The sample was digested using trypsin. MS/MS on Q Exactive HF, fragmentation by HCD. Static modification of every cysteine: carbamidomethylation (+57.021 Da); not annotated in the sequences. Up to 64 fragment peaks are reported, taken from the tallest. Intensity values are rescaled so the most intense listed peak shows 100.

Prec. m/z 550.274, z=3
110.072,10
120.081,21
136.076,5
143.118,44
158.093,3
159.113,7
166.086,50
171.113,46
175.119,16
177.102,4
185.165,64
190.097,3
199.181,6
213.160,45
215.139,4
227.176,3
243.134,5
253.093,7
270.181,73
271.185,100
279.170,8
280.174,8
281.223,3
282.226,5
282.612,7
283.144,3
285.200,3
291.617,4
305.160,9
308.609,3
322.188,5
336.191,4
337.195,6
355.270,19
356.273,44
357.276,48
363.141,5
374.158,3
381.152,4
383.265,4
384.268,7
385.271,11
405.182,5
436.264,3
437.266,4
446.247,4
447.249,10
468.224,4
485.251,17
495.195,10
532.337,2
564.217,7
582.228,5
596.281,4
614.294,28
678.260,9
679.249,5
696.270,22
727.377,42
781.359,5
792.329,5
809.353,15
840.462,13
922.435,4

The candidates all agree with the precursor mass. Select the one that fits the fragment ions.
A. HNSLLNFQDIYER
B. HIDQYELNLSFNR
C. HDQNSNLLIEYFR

Selected: C, HDQNSNLLIEYFR.

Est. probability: 99%
Annotation: 727.377 [y5] | 614.294 [y4] | 696.270 [b6] | 120.081 [imm F] | 485.251 [y3] | 175.119 [y1] | 809.353 [b7] | 840.462 [y6] | 110.072 [imm H] | 495.195 [b4] | 305.160 [y2-NH3] | 678.260 [b6-H2O] | 253.093 [b2] | 282.612 [b5-H2O^2] | 564.217 [b5-H2O] | 363.141 [b3-H2O] | 322.188 [y2] | 582.228 [b5] | 792.329 [b7-NH3] | 136.076 [imm Y] | 405.182 [b7^2] | 679.249 [b6-NH3] | 781.359 [a7] | 468.224 [y3-NH3] | 922.435 [b8] | 381.152 [b3] | 596.281 [y4-H2O] | 291.617 [b5^2] | 158.093 [y1-NH3]